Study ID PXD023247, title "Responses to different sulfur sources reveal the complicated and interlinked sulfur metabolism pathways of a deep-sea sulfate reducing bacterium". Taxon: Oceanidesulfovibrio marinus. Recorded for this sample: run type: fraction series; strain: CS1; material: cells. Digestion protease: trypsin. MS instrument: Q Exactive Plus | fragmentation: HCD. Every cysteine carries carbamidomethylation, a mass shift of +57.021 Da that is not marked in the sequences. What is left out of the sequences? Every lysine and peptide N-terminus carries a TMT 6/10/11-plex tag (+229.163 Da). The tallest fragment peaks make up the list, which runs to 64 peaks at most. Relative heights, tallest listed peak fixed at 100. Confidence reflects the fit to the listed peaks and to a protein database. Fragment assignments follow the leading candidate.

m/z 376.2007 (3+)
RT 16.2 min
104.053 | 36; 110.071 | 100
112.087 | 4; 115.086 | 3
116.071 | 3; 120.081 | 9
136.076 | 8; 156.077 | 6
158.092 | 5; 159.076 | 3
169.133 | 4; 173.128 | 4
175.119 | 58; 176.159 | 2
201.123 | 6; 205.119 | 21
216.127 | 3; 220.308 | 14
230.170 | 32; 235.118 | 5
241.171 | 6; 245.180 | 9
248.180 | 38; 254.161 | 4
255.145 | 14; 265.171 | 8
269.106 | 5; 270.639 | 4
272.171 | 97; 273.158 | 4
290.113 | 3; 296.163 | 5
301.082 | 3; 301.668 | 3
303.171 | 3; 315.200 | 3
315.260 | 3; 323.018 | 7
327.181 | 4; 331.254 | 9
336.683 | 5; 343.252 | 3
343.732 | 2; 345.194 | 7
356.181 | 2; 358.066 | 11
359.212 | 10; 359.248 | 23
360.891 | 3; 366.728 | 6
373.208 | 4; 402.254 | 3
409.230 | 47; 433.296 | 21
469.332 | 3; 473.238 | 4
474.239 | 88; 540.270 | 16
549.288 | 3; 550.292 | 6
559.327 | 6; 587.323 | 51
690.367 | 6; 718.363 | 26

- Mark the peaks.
  - 175.119: y1 +R
- 272.171: y2 +P
- 409.230: y3 +H
- 205.119: y3^2
- 540.270: y4 +M
- 270.639: y4^2
- 327.181: y5^2 +L
- 359.212: b1 +E
- 474.239: b2 +D
- 587.323: b3 +L
- 718.363: b4 +M
- 158.092: y1-NH3
- 254.161: y2-H2O
- 255.145: y2-NH3
- 559.327: a3
- 690.367: a4
- 235.118: int(HP)
- 269.106: int(MH)
- 104.053: imm M
- 110.071: imm H
- 112.087: imm R-NH3
- 230.170: tag ion

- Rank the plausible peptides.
  - EDLMHPR - 0.99